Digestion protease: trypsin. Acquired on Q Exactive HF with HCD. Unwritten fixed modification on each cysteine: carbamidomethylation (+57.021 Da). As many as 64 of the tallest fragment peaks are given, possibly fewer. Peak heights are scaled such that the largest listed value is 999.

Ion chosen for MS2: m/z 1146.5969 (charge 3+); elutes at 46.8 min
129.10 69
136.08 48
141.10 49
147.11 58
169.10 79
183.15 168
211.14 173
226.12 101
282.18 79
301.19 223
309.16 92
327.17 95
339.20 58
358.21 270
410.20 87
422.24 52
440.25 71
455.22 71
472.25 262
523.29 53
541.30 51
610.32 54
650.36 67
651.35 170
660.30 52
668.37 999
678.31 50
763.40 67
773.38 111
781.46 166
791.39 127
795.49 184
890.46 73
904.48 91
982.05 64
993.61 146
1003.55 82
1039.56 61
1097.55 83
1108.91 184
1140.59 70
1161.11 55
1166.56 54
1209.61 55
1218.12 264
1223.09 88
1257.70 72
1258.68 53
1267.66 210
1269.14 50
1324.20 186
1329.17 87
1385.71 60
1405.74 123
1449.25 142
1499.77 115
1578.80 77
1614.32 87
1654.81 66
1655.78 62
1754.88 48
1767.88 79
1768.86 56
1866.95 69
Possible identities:
1) LPAGTTSYLVNQDDEEDLRLVDLVIPVNGPGK - 0.98
Modified residues: none
Formula: C151H245N39O52
Error: -1.1 ppm
Matched intensity: 85%
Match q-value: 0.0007
Measured neutral mass: 3436.769 Da
Order taken from the database: Q12-D13, E15-D17, L18-D22, L23-V24, P26-V27, P30-G31
What each peak is:
m/z 147.11: y(1)
m/z 301.19: y(3)
m/z 358.21: y(4)
m/z 472.25: y(5)
m/z 668.37: y(7)
m/z 781.46: y(8)
m/z 993.61: y(10)
m/z 795.49: y(15)^2
m/z 982.05: y(18)^2
m/z 1039.56: y(19)^2
m/z 1161.11: y(21)^2
m/z 1218.12: y(22)^2
m/z 1267.66: y(23)^2
m/z 1324.20: y(24)^2
m/z 1405.74: y(25)^2
m/z 1449.25: y(26)^2
m/z 1499.77: y(27)^2
m/z 1578.80: y(29)^2
m/z 1614.32: y(30)^2
m/z 1108.91: y(31)^3
m/z 211.14: b(2)
m/z 282.18: b(3)
m/z 339.20: b(4)
m/z 440.25: b(5)
m/z 541.30: b(6)
m/z 791.39: b(8)
m/z 904.48: b(9)
m/z 1003.55: b(10)
m/z 1223.09: b(22)^2
m/z 1329.17: b(24)^2
m/z 1385.71: b(25)^2
m/z 129.10: y(1)-H2O
m/z 455.22: y(5)-NH3
m/z 651.35: y(7)-NH3
m/z 1209.61: y(22)-NH3^2
m/z 422.24: b(5)-H2O
m/z 523.29: b(6)-H2O
m/z 610.32: b(7)-H2O
m/z 773.38: b(8)-H2O
m/z 183.15: a(2)
m/z 763.40: a(8)
m/z 1140.59: parent-H2O^3
m/z 141.10: int(PA-CO)
m/z 169.10: int(PA)
m/z 226.12: int(PAG)
m/z 327.17: int(PAGT)
m/z 136.08: Imm-Y